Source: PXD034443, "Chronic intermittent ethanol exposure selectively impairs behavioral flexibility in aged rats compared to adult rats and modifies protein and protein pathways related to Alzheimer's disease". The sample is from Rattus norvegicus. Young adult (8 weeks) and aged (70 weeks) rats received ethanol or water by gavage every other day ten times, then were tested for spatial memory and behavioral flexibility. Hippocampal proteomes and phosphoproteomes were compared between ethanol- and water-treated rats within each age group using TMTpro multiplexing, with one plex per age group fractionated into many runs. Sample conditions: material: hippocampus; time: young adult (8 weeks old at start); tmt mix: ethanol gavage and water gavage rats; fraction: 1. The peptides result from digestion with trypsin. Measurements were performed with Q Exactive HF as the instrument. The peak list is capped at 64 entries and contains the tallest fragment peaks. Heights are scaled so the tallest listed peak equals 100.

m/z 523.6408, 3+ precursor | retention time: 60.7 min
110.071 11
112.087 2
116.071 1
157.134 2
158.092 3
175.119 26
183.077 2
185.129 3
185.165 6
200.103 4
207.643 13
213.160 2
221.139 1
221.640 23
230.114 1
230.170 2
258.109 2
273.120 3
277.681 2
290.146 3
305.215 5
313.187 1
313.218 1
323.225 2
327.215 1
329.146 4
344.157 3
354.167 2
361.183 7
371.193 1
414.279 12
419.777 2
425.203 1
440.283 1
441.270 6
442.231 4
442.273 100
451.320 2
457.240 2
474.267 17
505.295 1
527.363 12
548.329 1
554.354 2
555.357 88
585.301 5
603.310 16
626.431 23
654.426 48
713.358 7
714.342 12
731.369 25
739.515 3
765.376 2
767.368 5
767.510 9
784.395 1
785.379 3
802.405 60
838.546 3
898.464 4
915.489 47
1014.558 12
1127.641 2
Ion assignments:
y1+: 175.119
y2+: 290.146
y3+: 361.183
y4+: 474.267
y5+: 603.310
y6+: 731.369
y7+: 802.405
y8+: 915.489
y9+: 1014.558
y10+: 1127.641
b1+: 442.273
b1++: 221.640
b2+: 555.357
b3+: 654.426
b4+: 767.510
b5+: 838.546
b5++: 419.777
b7++: 548.329
y1-NH3+: 158.092
y2-NH3+: 273.120
y3-NH3+: 344.157
y4-NH3+: 457.240
y5-H2O+: 585.301
y6-H2O+: 713.358
y6-NH3+: 714.342
y7-H2O+: 784.395
y7-NH3+: 785.379
y8-NH3+: 898.464
a1+: 414.279
a2+: 527.363
a3+: 626.431
a4+: 739.515
int. IA-CO: 157.134
int. IA: 185.129
int. LV-CO: 185.165
int. AQ: 200.103
int. LV: 213.160
int. QE-CO: 230.114
int. QE: 258.109
int. IAQ: 313.187
int. AQE: 329.146
int. QEL: 371.193
int. IAQE: 442.231
imm H: 110.071
imm R-NH3: 112.087
tag ion: 305.215
Rank 1: [TMTpro]-HLVIAQELADR (confidence 99%)
Modifications: a TMTpro tag on the N-terminus
Elemental formula: C63[13C]7H118N18[15N]2O20
Calculated monoisotopic mass: 1567.9007 Da
Bonds covered: 10 of 10
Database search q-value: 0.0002
Observed mass: 1567.901 Da
Order not fixed by the main ion series: none